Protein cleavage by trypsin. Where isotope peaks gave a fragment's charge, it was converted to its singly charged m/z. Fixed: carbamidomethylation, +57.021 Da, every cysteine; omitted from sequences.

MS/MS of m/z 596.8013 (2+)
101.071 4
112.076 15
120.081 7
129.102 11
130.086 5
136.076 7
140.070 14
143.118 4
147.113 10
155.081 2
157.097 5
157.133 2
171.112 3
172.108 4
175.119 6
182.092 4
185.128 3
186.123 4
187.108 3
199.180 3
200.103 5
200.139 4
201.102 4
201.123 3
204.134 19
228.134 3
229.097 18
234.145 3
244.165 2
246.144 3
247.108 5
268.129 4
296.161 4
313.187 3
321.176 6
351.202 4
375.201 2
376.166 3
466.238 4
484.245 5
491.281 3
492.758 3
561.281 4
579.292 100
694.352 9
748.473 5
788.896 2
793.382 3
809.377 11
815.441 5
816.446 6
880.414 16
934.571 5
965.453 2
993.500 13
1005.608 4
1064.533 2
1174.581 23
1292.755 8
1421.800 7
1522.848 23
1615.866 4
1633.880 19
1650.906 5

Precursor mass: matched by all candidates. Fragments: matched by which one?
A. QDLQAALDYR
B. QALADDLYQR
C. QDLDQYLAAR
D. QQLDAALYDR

Best fit: B

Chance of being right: 0.99
Ion assignments: y1 (175.12); y3 (466.24); y5 (694.35); y6 (809.38); y7 (880.41); y8 (993.50); y9 (1064.53); b2 (200.10); b3 (313.19); b2-H2O (182.09); b3-NH3 (296.16); a1 (101.07); a2 (172.11); immonium Y (136.08)